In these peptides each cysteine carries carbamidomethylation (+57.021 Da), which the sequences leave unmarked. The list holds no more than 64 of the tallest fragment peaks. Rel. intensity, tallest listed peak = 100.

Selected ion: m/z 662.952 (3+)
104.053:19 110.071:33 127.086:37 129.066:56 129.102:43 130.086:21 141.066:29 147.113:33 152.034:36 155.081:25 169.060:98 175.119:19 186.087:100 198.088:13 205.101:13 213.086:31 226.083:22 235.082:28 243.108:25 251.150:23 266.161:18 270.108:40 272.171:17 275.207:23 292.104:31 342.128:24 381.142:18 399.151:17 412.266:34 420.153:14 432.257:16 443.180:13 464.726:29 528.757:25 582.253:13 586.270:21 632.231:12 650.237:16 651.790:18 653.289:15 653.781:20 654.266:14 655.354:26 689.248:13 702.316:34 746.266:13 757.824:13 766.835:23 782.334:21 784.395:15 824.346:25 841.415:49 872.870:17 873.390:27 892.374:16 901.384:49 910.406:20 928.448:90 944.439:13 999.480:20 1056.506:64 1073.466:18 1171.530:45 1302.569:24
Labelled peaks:
147.113 y1 +K
275.207 y2 +K
412.266 y3 +H
655.354 y5 +NE
784.395 y6 +E
841.415 y7 +G
928.448 y8 +S
464.726 y8(2+)
999.480 y9 +A
1056.506 y10 +G
528.757 y10(2+)
1171.530 y11 +D
586.270 y11(2+)
1302.569 y12 +M
651.790 y12(2+)
702.316 y13(2+) +T
766.835 y14(2+) +E
824.346 y15(2+) +D
872.870 y16(2+) +P
582.253 y16(3+)
901.384 y17(2+) +G
186.087 b2 +GQ
243.108 b3 +G
129.102 y1-18
130.086 y1-17
757.824 y14-18(2+)
892.374 y17-18(2+)
169.060 b2-17
226.083 b3-17
127.086 internal GP-28
129.066 internal GA
155.081 internal GP
213.086 internal PD
266.161 internal HK
270.108 internal GPD
342.128 internal PDE
399.151 internal GPDE
443.180 internal PDET
689.248 internal PDETMD
104.053 imm M
110.071 imm H
Proposed sequence: GQGPDETMDGASGENEHKK [secure, 99%]
Modifications: none
Molecular formula: C78H123N25O34S
Monoisotopic mass: 1985.8385 Da
Matched intensity: 75%
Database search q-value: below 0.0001
Taxon: Homo sapiens
Observed mass: 1985.834 Da

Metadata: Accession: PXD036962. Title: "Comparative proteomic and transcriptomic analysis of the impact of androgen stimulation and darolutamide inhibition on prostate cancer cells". Sample species: Homo sapiens. Recorded for this sample: strain: VCaP; material: prostate cancer cell line. Digestion was done with trypsin. Instrument: Q Exactive Plus, HCD.